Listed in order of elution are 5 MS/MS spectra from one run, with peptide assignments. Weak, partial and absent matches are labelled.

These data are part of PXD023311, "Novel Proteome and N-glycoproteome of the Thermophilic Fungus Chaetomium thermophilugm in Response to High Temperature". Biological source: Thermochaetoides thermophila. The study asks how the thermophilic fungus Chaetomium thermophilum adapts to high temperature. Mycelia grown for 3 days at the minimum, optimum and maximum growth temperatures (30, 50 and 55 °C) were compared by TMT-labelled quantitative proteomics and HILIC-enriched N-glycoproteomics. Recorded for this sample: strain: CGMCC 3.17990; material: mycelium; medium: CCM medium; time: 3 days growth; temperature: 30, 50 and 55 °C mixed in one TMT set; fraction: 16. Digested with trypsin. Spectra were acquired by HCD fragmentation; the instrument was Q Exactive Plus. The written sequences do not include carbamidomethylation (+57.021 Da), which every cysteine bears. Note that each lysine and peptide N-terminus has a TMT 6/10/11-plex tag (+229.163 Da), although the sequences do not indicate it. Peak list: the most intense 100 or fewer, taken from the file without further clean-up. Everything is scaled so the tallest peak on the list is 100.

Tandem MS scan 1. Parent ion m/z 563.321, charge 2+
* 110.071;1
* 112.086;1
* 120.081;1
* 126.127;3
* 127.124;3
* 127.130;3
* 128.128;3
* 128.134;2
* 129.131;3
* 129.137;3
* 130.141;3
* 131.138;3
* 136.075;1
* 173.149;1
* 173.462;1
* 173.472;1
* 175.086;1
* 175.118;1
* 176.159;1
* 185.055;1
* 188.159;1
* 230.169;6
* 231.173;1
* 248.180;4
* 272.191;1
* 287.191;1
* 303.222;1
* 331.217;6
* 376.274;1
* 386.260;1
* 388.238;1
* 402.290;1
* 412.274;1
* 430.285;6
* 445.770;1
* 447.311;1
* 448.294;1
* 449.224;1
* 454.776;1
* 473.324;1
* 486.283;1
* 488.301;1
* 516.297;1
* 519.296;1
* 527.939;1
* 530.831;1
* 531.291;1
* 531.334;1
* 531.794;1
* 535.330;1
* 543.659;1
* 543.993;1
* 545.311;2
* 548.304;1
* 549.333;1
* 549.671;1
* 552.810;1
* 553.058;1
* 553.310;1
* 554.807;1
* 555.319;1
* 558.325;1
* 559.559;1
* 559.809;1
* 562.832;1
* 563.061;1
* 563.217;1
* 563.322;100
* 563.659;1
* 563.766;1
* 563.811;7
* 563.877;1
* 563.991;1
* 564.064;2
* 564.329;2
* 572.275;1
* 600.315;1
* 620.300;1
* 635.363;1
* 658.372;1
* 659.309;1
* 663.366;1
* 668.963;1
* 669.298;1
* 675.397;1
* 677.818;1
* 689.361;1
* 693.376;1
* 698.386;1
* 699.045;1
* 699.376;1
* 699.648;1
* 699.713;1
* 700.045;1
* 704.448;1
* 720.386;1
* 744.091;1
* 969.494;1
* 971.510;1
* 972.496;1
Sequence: no reliable match

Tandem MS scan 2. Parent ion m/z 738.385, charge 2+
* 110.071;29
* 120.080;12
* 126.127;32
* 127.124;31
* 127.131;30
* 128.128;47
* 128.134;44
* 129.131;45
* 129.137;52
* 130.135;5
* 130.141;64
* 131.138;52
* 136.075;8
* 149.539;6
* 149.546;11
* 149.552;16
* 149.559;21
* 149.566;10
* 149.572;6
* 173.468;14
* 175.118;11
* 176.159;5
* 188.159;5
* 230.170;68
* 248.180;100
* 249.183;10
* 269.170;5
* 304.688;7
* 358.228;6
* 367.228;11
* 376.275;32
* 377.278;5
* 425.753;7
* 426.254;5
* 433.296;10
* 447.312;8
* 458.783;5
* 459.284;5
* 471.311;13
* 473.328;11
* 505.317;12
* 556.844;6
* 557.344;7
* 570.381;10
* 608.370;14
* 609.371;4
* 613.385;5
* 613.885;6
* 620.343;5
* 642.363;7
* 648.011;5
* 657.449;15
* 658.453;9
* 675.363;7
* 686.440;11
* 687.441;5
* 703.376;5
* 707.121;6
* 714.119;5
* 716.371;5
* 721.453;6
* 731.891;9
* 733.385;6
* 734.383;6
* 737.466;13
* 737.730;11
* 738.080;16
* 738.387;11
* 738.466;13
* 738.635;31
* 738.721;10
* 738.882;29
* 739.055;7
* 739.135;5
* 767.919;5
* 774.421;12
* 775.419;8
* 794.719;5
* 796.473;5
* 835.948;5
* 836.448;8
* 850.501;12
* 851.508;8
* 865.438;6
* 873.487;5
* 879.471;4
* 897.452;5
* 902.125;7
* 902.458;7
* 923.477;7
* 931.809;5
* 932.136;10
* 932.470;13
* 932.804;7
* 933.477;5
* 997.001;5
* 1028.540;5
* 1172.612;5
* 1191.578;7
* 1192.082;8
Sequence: no reliable match

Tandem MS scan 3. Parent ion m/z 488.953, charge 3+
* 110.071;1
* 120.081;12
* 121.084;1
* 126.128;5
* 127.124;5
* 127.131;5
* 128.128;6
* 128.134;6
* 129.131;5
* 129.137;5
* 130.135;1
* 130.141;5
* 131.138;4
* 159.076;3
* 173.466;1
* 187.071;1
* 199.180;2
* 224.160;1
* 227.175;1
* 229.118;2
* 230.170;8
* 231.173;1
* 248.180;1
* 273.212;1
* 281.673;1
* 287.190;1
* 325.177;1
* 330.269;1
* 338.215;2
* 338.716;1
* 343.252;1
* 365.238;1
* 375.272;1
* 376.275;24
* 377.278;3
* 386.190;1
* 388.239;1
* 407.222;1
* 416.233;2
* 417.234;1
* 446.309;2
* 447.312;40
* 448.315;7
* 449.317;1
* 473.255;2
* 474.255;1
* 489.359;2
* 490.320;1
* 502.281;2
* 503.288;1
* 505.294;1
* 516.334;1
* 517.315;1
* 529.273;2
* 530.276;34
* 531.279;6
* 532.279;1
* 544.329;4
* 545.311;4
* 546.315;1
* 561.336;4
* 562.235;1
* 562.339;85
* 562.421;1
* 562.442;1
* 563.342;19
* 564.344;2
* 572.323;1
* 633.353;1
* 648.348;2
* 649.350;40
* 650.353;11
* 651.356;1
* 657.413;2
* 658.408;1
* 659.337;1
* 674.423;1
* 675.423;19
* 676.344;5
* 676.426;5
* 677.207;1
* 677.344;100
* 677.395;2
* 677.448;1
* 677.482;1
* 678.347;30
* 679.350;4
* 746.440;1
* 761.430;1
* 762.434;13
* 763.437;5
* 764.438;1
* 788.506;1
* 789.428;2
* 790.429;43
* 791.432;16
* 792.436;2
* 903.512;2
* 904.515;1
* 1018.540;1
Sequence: M(ox)ATAAVLDAK
Reliability: 70%
Fragment matches: 562.339 y(3), 790.429 b(6), 447.312 y(2), 376.275 y(1), 563.342 y(3) M+1, 675.423 y(4), 791.432 b(6) M+1, 762.434 a(6), 230.170 whole tag, 448.315 y(2) M+1, 128.128 reporter ion, 128.134 reporter ion, 129.131 reporter ion, 127.131 reporter ion, 676.426 y(4) M+1, 129.137 reporter ion, 763.437 a(6) M+1, 126.128 reporter ion, 130.141 reporter ion, 127.124 reporter ion, 545.311 y(3)-NH3, 544.329 y(3)-H2O, 131.138 reporter ion, 377.278 y(1) M+1, 159.076 internal DA-CO, 792.436 b(6) M+2, 657.413 y(4)-H2O, 564.344 y(3) M+2, 229.118 internal LD, 338.215 y(4)^2, 903.512 b(7), 281.673 y(3)^2, 546.315 y(3)-NH3 M+1, 187.071 internal DA, 224.160 y(2)^2, 904.515 b(7) M+1, 231.173 whole tag M+1, 764.438 a(6) M+2, 449.317 y(2) M+2, 338.716 y(4)^2 M+1, 130.135 reporter ion, 1018.540 b(8)

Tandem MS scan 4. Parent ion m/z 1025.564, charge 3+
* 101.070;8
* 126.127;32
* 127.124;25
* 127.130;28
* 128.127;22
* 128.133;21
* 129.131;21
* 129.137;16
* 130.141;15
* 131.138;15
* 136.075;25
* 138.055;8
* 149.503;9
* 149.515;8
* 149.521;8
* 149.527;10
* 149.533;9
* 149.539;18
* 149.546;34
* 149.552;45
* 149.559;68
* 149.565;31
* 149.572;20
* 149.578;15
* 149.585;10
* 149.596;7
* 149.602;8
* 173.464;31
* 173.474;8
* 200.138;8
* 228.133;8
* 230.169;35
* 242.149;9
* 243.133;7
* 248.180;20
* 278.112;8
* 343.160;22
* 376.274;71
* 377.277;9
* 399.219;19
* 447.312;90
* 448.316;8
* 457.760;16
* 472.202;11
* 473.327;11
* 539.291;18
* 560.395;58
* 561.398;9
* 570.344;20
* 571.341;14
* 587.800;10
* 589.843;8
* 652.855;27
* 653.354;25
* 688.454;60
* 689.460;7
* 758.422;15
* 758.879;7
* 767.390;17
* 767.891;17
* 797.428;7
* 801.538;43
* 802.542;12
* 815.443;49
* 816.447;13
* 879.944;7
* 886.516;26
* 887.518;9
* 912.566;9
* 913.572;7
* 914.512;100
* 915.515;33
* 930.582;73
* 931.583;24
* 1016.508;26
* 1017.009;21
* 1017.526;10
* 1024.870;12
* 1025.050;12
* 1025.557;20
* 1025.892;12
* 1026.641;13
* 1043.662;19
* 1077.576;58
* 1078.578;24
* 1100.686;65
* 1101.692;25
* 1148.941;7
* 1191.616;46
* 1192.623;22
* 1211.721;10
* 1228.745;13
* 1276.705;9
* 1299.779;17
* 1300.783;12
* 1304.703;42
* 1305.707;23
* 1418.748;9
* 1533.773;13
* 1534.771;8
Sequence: not identified

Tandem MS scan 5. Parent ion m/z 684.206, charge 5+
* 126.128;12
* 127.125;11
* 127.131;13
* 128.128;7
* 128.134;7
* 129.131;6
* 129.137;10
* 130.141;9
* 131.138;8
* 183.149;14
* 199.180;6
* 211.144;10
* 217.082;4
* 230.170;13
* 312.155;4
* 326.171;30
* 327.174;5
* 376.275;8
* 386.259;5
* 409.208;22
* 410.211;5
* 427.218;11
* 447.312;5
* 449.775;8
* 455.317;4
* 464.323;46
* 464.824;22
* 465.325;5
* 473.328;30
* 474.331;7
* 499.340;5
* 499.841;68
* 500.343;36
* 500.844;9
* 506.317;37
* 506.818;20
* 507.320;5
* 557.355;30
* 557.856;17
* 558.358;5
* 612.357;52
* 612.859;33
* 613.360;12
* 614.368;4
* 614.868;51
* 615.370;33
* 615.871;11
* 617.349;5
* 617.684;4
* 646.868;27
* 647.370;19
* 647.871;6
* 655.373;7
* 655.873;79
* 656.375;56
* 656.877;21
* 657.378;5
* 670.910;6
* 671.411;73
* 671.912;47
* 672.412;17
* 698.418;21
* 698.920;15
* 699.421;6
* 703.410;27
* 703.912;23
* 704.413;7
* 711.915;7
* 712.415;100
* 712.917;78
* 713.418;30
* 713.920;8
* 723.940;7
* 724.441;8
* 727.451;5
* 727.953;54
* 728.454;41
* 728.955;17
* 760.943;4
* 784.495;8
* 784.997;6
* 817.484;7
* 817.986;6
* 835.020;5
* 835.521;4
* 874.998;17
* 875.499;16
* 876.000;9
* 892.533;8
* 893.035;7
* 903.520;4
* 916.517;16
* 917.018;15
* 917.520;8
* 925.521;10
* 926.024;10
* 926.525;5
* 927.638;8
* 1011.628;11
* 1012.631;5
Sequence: unknown